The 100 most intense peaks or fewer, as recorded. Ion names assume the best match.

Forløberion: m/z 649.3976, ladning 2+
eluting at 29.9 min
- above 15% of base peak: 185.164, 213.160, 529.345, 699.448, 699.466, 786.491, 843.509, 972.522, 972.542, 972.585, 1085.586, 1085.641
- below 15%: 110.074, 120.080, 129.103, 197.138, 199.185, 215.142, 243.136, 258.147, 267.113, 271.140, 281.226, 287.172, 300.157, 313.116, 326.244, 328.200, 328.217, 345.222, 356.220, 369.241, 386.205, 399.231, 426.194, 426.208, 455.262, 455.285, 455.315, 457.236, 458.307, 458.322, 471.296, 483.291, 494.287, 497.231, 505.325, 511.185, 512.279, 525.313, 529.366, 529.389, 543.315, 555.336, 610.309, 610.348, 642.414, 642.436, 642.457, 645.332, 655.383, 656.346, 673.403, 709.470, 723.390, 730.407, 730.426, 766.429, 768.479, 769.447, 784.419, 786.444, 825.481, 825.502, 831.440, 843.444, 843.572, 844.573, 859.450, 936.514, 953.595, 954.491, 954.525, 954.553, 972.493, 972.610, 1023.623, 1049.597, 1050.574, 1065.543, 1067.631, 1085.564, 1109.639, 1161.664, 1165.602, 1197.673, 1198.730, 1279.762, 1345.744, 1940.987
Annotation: 345.222 y(3), 458.307 y(4), 529.345 y(5), 642.436 y(6), 699.448 y(7), 786.491 y(8), 843.509 y(9), 972.542 y(10), 1085.641 y(11), 543.315 y(11)²⁺, 1198.730 y(12), 213.160 b(2), 326.244 b(3), 455.285 b(4), 769.447 b(8), 555.336 b(11)²⁺, 328.200 y(3)-NH3, 768.479 y(8)-H2O, 825.502 y(9)-H2O, 954.525 y(10)-H2O, 1067.631 y(11)-H2O, 185.164 a(2), 243.136 int. LE, 258.147 int. SGL, 300.157 int. LEG, 356.220 int. LLE
Suggested sequence: VLLEGSGLALRGL
ID confidence: 0.99
Matched intensity: 59% | Protein: Thioredoxin-dependent peroxide reductase, mitochondrial (PRDX3, P30048) | Organism: Homo sapiens

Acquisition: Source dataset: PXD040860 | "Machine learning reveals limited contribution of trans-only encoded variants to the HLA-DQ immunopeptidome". In terms of species, the sample is from Homo sapiens. Sample conditions: run type: fraction series; strain: IHW09090; material: HLA-homozygous B lymphoblastoid cells; medium: RPMI with 15% fetal bovine serum and sodium pyruvate; extract: HLA-DQ-bound peptides (SPVL3 antibody affinity eluate); fraction: RP-HPLC fraction 24. Digestion protocol: none (no protease). Mass spectrometer: TripleTOF 5600.